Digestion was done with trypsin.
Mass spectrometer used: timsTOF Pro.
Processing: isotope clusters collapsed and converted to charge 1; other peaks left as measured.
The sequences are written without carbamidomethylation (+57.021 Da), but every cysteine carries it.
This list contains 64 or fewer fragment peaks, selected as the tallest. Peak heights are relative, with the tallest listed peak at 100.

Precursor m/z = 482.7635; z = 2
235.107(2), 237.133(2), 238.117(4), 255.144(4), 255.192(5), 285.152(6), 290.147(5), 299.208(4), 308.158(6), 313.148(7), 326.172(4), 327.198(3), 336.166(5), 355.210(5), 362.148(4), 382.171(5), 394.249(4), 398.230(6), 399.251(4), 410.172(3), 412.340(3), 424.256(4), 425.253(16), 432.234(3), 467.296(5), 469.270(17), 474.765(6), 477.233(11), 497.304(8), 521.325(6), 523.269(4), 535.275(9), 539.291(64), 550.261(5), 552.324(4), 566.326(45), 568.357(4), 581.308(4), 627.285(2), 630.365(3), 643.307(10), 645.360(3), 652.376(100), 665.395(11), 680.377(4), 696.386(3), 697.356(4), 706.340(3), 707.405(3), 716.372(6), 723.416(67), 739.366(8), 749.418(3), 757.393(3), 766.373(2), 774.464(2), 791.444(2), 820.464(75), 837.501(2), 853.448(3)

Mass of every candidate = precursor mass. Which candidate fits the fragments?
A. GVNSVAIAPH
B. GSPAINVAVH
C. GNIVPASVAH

Option B. Compare the matched b and y ions: 0 for A, 7 for B and 4 for C.

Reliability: confident, 99%
Peak annotations:
- y2, 255.144
- y4, 425.253
- y5, 539.291
- y6, 652.376
- y7, 723.416
- y8, 820.464
- b4, 313.148
- y2-H2O, 237.133
- b9-H2O, 791.444
- a4, 285.152
- internal INV, 327.198
- internal PAINVA, 566.326